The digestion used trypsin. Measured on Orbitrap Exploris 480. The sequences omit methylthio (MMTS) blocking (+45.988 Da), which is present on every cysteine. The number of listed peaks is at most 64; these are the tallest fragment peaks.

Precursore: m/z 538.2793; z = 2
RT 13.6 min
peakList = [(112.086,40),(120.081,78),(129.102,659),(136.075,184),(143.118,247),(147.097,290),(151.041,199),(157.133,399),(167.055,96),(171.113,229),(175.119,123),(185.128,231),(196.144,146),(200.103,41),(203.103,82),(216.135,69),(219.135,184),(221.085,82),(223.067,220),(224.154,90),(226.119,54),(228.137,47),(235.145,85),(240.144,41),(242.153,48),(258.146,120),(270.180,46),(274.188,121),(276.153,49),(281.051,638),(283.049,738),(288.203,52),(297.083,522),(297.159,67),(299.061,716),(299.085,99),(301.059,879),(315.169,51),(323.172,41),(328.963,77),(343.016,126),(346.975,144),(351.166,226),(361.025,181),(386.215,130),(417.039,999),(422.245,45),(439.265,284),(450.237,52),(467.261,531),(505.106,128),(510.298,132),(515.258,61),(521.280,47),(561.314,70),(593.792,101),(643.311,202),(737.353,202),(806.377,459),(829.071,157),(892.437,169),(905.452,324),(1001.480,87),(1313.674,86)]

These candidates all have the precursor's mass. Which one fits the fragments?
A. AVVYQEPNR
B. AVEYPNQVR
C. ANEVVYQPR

Choose A, AVVYQEPNR.

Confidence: 99%
Matched peaks: 806.377 is y6, 905.452 is y7, 143.118 is a2, 171.113 is b2, 643.311 is y5, 136.075 is immonium Y, 386.215 is y3, 175.119 is y1, 561.314 is b5, 515.258 is y4, 270.180 is b3, 112.086 is immonium R-NH3